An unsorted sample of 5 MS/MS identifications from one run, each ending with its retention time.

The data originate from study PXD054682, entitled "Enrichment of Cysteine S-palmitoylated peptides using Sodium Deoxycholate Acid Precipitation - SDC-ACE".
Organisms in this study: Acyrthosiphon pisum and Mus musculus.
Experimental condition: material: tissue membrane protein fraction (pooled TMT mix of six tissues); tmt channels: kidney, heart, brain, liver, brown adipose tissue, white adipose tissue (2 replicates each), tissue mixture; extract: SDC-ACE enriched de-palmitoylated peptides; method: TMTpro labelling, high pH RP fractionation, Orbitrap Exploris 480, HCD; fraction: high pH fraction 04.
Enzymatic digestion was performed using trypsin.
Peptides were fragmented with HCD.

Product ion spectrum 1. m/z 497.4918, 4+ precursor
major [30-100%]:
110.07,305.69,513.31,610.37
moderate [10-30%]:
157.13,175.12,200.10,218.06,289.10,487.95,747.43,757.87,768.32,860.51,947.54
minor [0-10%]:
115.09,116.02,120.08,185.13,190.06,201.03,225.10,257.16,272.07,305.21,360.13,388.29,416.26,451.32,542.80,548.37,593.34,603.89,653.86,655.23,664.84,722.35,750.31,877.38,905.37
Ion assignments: 175.12 (y1 +R) | 416.26 (y3 +LQ) | 513.31 (y4 +P) | 257.16 (y4^2) | 610.37 (y5 +P) | 305.69 (y5^2) | 747.43 (y6 +H) | 860.51 (y7 +L) | 947.54 (y8 +S) | 542.80 (y9^2 +H) | 664.84 (y11^2 +ED) | 722.35 (y12^2 +D) | 757.87 (y13^2 +A) | 218.06 (b2 +C[Carbamidomethyl]G) | 289.10 (b3 +A) | 360.13 (b4 +A) | 593.34 (y5-NH3) | 190.06 (a2) | 157.13 (internal AL-CO) | 185.13 (internal AL) | 200.10 (internal GAA) | 225.10 (internal HS) | 110.07 (imm H)
First choice: C[Carbamidomethyl]GAALADEDHSLHPPLQR, probability 99%
RT: 48.5 min

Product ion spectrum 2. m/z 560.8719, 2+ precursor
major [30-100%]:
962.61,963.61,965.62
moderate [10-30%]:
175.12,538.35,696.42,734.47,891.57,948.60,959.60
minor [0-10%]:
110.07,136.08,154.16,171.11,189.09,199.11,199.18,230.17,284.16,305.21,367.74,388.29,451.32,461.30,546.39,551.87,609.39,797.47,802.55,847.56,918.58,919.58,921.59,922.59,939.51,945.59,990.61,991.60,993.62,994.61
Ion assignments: 175.12 (y1 +R) | 189.09 (b2 +TS) | 734.47 (b4 +IK[TMTpro]) | 367.74 (b4^2) | 847.56 (b5 +I) | 802.55 (y4-NH3) | 284.16 (b3-H2O) | 551.87 (precursor-H2O^2) | 305.21 (intact tag)
First choice: TSIK[TMTpro]IVR, probability 98%
RT: 44.1 min

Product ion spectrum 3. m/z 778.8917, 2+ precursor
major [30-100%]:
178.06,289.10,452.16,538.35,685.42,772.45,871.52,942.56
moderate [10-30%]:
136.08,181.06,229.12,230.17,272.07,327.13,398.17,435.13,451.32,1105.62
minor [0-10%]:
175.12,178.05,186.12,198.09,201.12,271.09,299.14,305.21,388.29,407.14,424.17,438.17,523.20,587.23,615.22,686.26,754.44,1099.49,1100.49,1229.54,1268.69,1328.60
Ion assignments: 451.32 (y1 +K[TMTpro]) | 538.35 (y2 +S) | 685.42 (y3 +F) | 772.45 (y4 +S) | 871.52 (y5 +V) | 942.56 (y6 +A) | 1105.62 (y7 +Y) | 1268.69 (y8 +Y) | 289.10 (b2 +C[Carbamidomethyl]Q) | 452.16 (b3 +Y) | 615.22 (b4 +Y) | 686.26 (b5 +A) | 754.44 (y4-H2O) | 271.09 (b2-H2O) | 272.07 (b2-NH3) | 435.13 (b3-NH3) | 424.17 (a3) | 587.23 (a4) | 299.14 (internal YY-CO) | 327.13 (internal YY) | 398.17 (internal YYA) | 136.08 (imm Y) | 305.21 (intact tag)
First choice: C[Carbamidomethyl]QYYAVSFSK[TMTpro], probability 99%
RT: 64.9 min

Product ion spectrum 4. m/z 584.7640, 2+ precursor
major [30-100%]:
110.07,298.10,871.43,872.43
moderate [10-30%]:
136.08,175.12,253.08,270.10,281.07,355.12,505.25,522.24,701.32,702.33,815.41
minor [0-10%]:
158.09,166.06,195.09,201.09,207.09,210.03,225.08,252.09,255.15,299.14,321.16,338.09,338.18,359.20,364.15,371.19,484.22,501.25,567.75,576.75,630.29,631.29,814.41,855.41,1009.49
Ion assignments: 175.12 (y1 +R) | 338.18 (y2 +Y) | 501.25 (y3 +Y) | 630.29 (y4 +E) | 701.32 (y5 +A) | 814.41 (y6 +I) | 871.43 (y7 +G) | 298.10 (b2 +C[Carbamidomethyl]H) | 355.12 (b3 +G) | 158.09 (y1-NH3) | 321.16 (y2-NH3) | 484.22 (y3-NH3) | 270.10 (a2) | 195.09 (internal HG) | 201.09 (internal AE) | 364.15 (internal AEY) | 371.19 (internal GIAE) | 110.07 (imm H) | 136.08 (imm Y)
First choice: C[Carbamidomethyl]HGIAEYYR, probability 99%
RT: 36.4 min

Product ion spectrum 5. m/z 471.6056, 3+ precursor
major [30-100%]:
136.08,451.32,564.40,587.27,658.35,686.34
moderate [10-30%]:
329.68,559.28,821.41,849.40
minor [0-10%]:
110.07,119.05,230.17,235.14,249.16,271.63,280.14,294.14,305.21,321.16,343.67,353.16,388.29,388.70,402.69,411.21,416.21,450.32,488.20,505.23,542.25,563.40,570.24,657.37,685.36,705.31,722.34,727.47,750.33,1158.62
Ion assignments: 451.32 (y1 +K[TMTpro]) | 564.40 (y2 +L) | 727.47 (y3 +Y) | 657.37 (y8^2) | 416.21 (b3 +VC[Carbamidomethyl]R) | 587.27 (b5 +GN) | 294.14 (b5^2) | 686.34 (b6 +V) | 343.67 (b6^2) | 849.40 (b7 +Y) | 570.24 (b5-NH3) | 559.28 (a5) | 658.35 (a6) | 821.41 (a7) | 488.20 (internal C[Carbamidomethyl]RGN) | 136.08 (imm Y) | 305.21 (intact tag)
First choice: VC[Carbamidomethyl]RGNVYLK[TMTpro], probability 99%
RT: 44.5 min